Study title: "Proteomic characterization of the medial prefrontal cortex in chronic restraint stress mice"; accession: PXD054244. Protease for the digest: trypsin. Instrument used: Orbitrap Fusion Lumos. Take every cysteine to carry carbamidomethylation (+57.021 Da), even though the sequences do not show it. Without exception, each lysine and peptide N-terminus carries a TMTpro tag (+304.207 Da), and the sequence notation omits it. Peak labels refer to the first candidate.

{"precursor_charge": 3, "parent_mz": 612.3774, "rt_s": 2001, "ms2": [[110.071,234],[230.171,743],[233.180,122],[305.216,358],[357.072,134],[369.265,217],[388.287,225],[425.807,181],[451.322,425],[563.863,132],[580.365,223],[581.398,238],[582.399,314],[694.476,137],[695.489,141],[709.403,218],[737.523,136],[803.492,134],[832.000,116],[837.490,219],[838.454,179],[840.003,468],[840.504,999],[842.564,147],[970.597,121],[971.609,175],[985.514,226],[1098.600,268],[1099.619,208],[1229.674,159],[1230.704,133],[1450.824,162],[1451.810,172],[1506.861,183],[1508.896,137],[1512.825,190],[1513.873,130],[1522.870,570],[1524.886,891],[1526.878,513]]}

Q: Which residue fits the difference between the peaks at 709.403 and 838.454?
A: A gap of 129.051 fits glutamate (E), residue mass 129.043.

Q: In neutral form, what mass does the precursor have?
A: Neutral mass = 3 × (m/z − 1.00728) = 1834.110 Da.

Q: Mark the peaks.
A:
305.216  intact tag
369.265  b1(2+)
425.807  b2(2+)
451.322  y1
563.863  b4(2+)
580.365  y2
709.403  y3
737.523  b1
838.454  y4
985.514  y5
1098.600  y6

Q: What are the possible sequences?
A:
  KLFEEEK	0.99

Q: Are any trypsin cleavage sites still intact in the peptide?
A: 1, on the C-terminal side of K1.

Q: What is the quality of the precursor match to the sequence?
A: +4.5 ppm, based on a calculated m/z of 612.3747.

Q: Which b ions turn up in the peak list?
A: b1, b2 and b4.